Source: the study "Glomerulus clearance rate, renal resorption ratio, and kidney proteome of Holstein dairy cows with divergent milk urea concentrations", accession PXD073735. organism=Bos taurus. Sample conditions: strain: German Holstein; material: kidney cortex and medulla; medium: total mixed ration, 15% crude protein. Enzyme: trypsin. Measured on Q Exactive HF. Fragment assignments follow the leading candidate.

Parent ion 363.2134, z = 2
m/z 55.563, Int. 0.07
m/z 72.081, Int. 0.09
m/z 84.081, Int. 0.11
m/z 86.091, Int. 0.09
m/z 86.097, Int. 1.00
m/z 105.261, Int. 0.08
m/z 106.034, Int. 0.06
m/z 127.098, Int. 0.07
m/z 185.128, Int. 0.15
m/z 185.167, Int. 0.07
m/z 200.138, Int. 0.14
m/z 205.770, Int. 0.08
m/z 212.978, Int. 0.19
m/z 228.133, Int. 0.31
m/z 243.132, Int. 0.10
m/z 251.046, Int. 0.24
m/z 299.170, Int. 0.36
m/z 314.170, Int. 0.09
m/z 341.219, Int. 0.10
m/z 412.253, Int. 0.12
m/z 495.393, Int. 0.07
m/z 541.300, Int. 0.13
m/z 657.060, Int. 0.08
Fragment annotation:
Imm-K-NH3: 84.081
Imm-L/I: 86.097
b2: 243.132
b3: 314.170
y3: 341.219
y4: 412.253
Sequence: ELAAPPK
Confidence: highly likely
Modified residues: none | Theoretical neutral mass: 724.4119 Da | Error: +0.4 ppm | Explained intensity: 40% | Cleavages seen: 3 of 6 | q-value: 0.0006 | Protein: Probable helicase with zinc finger domain (HELZ, F1MKC7) | Protein positions: 1824-1830 | Protein's organism: Bos taurus | Neutral mass: 724.412 Da